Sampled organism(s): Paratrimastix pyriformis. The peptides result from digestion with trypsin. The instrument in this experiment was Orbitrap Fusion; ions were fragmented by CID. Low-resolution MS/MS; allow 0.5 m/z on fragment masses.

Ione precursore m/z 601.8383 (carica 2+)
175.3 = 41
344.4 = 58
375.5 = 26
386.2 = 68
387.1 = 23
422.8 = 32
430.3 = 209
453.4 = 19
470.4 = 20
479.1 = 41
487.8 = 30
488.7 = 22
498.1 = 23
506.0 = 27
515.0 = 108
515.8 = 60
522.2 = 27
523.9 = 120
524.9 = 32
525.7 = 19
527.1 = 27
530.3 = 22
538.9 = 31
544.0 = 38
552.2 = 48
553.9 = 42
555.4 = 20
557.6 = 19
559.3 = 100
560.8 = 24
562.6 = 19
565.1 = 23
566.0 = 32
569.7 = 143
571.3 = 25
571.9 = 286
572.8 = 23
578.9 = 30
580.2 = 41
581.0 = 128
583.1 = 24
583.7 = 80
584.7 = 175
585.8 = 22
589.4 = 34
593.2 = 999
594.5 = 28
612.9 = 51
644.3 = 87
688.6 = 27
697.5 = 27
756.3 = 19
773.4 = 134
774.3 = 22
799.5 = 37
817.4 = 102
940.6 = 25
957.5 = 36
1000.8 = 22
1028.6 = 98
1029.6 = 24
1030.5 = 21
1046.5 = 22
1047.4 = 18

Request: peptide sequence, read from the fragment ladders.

The neutral mass is 1201.662 Da for the 2+ precursor at m/z 601.8383.

y-ion series, C-terminus onward, starting at 19.018 (water plus a proton):
y1 175.3: +156.3 = R
y? 430.3: +255.0 = a gap (could be R + V, in either order)
y? 559.3: +129.0 = E
y? 817.4: +258.1 = possibly E + E
The whole peptide (MH+) lies 385.3 above the last y ion, matching R with the terminal +229.16

b ladder, starting at 1.007 for a proton, read from the N-terminus:
b1 386.2: +385.2 = R with the terminal +229.16
b3 644.3: +258.1 = possibly E + E
b4 773.4: +129.1 = E
b6 957.5: +184.1 = a gap (could be A + L/I, or P + S, in either order)
b7 1028.6: +71.1 = A
Delta (MH+ - H2O - last b): 156.1 = R

What the steps support is (tmt)-R{258.1}E{184.1}AR; they leave the rest open.

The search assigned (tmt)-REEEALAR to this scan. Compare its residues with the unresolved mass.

The gap of 258.1 is EE, calculated 258.085.
The gap of 184.1 is AL, calculated 184.121.
Calculated mass 1201.662 Da; observed 1201.662 Da.

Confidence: high, 99%
Interpreted peaks:
prec-H2O++	593.2
y4	430.3
b4	773.4
b7++	515.0
y7	817.4
y5	559.3
b7	1028.6
b3	644.3
b1	386.2
y1	175.3
y7-H2O	799.5
b6	957.5
b6-NH3	940.6
b7 iso1	1029.6
b1 iso1	387.1
b4 iso1	774.3